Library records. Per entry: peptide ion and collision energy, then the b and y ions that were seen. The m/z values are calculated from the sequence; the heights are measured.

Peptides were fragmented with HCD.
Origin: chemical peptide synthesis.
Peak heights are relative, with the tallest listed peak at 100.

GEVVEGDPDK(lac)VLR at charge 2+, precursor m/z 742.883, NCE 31
175.119|51% = y1
187.071|66% = b2
286.140|100% = b3
288.203|9% = y2
385.208|16% = b4
387.271|6% = y3
400.237|12% = y6^2
486.261|8% = y8^2
514.251|11% = b5
550.783|3% = y9^2
571.272|1% = b6
587.388|22% = y4
599.285|4% = b11^2
686.299|3% = b7
702.414|1% = y5
799.467|92% = y6
914.494|11% = y7
971.516|56% = y8
1100.558|59% = y9
1197.563|25% = b11
1199.627|21% = y10
1298.695|3% = y11

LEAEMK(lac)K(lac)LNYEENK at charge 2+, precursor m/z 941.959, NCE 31
147.113|36% = y1
243.134|92% = b2
261.156|33% = y2
314.171|35% = b3
390.198|21% = y3
443.214|61% = b4
519.241|36% = y4
574.254|13% = b5
601.310|1% = b9^2
655.335|18% = y9^2
682.304|41% = y5
720.856|8% = y10^2
747.363|2% = b11^2
774.370|21% = b6
796.347|81% = y6
820.895|8% = y12^2
909.431|100% = y7
974.486|17% = b7
1109.547|80% = y8
1201.613|2% = b9
1309.663|23% = y9
1440.704|8% = y10
1493.719|4% = b11
1569.746|5% = y11
1640.784|8% = y12

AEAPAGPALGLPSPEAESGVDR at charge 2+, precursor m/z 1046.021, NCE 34
175.119|15% = y1
201.087|8% = b2
272.124|7% = b3
369.177|2% = b4
440.214|3% = b5
446.236|4% = y4
497.235|5% = b6
533.268|7% = y5
665.325|4% = b8
733.348|7% = y7
778.409|3% = b9
835.431|4% = b10
910.463|9% = y19^2
948.515|3% = b11
959.443|12% = y9
1046.475|5% = y10
1143.528|100% = y11
1256.612|8% = y12
1313.633|46% = y13
1426.717|11% = y14
1594.807|12% = y16
1651.829|7% = y17
1722.866|3% = y18

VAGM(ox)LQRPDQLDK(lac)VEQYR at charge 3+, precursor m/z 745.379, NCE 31
171.113|95% = b2
175.119|68% = y1
228.134|31% = b3
338.182|18% = y2
347.680|3% = y5^2
375.170|23% = b4
386.710|4% = b7^2
435.237|3% = b8^2
447.738|3% = y6^2
466.241|43% = y3
488.254|2% = b5
492.750|7% = b9^2
556.779|16% = b10^2
595.283|57% = y4
613.322|26% = b11^2
616.312|7% = b6
683.336|13% = y10^2
694.352|35% = y5
772.413|17% = b7
809.913|51% = y12^2
820.427|8% = b14^2
873.942|30% = y13^2
894.468|48% = y6
930.484|77% = y14^2
984.493|3% = b9
1004.002|13% = y15^2
1009.495|40% = y7
1032.513|100% = y16^2
1068.031|3% = y17^2
1112.552|6% = b10
1122.579|14% = y8
1250.638|4% = y9
1340.663|3% = b12
1365.664|8% = y10
1462.717|18% = y11

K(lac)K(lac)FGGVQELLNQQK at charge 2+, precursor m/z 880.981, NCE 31
147.113|37% = y1
275.171|3% = y2
401.239|100% = b2
403.230|6% = y3
509.764|7% = b8^2
517.273|41% = y4
548.308|14% = b3
566.306|5% = b9^2
607.330|1% = y11^2
630.357|34% = y5
662.351|3% = b5
743.441|25% = y6
761.419|2% = b6
780.923|14% = y13^2
807.928|3% = b13^2
889.478|6% = b7
1000.542|9% = y8
1018.520|3% = b8
1099.611|3% = y9
1131.604|1% = b9
1156.632|18% = y10
1213.654|35% = y11
1360.722|65% = y12
1560.838|5% = y13

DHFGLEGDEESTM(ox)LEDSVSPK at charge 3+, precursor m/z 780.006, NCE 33
147.113|24% = y1
244.166|100% = y2
253.093|73% = b2
331.198|84% = y3
400.162|31% = b3
430.266|8% = y4
457.183|27% = b4
500.704|6% = b9^2
511.247|7% = y9^2
517.298|31% = y5
570.267|36% = b5
632.325|47% = y6
699.310|51% = b6
756.331|17% = b7
761.368|85% = y7
871.358|54% = b8
874.452|92% = y8
1000.401|66% = b9
1021.487|33% = y9
1122.535|14% = y10
1129.443|40% = b10
1209.567|13% = y11
1216.475|14% = b11
1317.523|8% = b12
1464.558|7% = b13